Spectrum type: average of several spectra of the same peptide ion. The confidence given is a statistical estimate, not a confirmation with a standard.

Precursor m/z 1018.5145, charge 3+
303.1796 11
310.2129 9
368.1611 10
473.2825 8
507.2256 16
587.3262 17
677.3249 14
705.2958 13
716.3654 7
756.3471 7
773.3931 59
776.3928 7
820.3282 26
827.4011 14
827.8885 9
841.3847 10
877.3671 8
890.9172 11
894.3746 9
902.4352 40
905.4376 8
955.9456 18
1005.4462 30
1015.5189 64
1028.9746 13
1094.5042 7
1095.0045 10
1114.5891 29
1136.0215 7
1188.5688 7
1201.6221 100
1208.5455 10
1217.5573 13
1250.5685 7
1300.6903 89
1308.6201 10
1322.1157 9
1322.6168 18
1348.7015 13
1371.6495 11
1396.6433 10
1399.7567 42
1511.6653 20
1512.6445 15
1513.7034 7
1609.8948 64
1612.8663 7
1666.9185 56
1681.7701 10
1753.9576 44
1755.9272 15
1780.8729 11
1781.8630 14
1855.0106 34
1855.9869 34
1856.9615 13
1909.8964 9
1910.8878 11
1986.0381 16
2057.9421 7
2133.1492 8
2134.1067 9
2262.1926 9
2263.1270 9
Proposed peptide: PFFDGLVEFM(+15.99)TSGPIVVSVLEGENAVQR, probability 0.99
Bonds covered: 19 of 27
Protein: Nucleoside diphosphate kinase (ndk, P0A763)
Residues: 58-85
Protein's organism: Escherichia coli
Residues whose order the peaks leave open: P1-D4, G5-L6, F9-M10, P14-I15, A25-V26, Q27-R28
Fragment assignments:
303.1796 11 y(2)
310.2129 9 internal PIV
368.1611 10 ?
473.2825 8 y(4)
507.2256 16 b(4)
587.3262 17 y(5)
677.3249 14 b(6)
705.2958 13 ?
716.3654 7 y(6)
756.3471 7 ?
773.3931 59 y(7)
776.3928 7 b(7)
820.3282 26 ?
827.4011 14 ?
827.8885 9 ?
841.3847 10 ?
877.3671 8 ?
890.9172 11 ?
894.3746 9 ?
902.4352 40 y(8)
905.4376 8 b(8)
955.9456 18 ?
1005.4462 30 ?
1015.5189 64 y(9)
1028.9746 13 ?
1094.5042 7 ?
1095.0045 10 ?
1114.5891 29 y(10)
1136.0215 7 ?
1188.5688 7 ?
1201.6221 100 y(11)
1208.5455 10 ?
1217.5573 13 ?
1250.5685 7 ?
1300.6903 89 y(12)
1308.6201 10 ?
1322.1157 9 ?
1322.6168 18 ?
1348.7015 13 ?
1371.6495 11 ?
1396.6433 10 ?
1399.7567 42 y(13)
1511.6653 20 ?
1512.6445 15 ?
1513.7034 7 ?
1609.8948 64 y(15)
1612.8663 7 ?
1666.9185 56 y(16)
1681.7701 10 ?
1753.9576 44 y(17)
1755.9272 15 ?
1780.8729 11 ?
1781.8630 14 ?
1855.0106 34 y(18)
1855.9869 34 y(18) 13C
1856.9615 13 y(18) 13C2
1909.8964 9 ?
1910.8878 11 ?
1986.0381 16 ?
2057.9421 7 ?
2133.1492 8 ?
2134.1067 9 b(20)-H2O
2262.1926 9 ?
2263.1270 9 b(21)-H2O

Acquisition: The material is from Escherichia coli. Which fragmentation method? HCD.